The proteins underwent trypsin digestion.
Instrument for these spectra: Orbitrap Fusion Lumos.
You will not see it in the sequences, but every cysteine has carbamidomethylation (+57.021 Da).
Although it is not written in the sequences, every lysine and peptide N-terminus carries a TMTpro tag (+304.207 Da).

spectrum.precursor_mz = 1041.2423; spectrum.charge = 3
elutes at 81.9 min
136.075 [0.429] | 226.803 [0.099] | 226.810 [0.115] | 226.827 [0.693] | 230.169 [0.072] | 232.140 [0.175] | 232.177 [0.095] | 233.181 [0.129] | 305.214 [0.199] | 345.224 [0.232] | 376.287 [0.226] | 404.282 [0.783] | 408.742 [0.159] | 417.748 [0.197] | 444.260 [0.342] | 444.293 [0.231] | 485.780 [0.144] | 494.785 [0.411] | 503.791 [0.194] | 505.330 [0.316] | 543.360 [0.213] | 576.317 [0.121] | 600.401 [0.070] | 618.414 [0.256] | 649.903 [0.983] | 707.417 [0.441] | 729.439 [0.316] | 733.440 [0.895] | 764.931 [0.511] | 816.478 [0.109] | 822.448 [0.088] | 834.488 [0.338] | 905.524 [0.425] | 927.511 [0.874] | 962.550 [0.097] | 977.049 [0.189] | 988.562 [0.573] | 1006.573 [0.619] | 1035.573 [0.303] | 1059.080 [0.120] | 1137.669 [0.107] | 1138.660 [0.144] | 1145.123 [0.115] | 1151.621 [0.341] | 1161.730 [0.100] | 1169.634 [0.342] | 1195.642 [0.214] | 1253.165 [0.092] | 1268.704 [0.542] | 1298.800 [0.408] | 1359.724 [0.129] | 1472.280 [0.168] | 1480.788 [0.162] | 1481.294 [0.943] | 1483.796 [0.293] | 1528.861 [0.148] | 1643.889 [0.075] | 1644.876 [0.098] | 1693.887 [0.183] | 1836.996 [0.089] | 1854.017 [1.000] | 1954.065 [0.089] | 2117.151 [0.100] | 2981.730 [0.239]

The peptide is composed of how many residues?
It has 22 residues.

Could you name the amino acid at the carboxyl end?
R (arginine).

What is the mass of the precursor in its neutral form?
The m/z less the proton mass (1.00728), all multiplied by 3, is 3120.705 Da.

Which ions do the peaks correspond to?
- y2, 232.140
- y3, 345.224
- y4, 444.293
- y5, 543.360
- y6, 729.439
- y8, 1298.800
- y8(2+), 649.903
- y9(2+), 707.417
- y10, 1528.861
- y10(2+), 764.931
- y11, 1643.889
- y11(2+), 822.448
- y13, 1854.017
- y13(2+), 927.511
- y14(2+), 977.049
- y21(2+), 1359.724
- b1, 404.282
- b2, 505.330
- b3, 618.414
- b4, 733.440
- b5, 834.488
- b6, 905.524
- b7, 1006.573
- b8, 1169.634
- b9, 1268.704
- y13-NH3, 1836.996
- b3-H2O, 600.401
- b5-H2O, 816.478
- b7-H2O, 988.562
- b8-H2O, 1151.621
- a1, 376.287
- prec-NH3(3+), 1035.573
- imm(Y), 136.075
- cleaved tag, 305.214

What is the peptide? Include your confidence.
VTLDTATYVPIDDDHKWVVLGR (very high, 99%)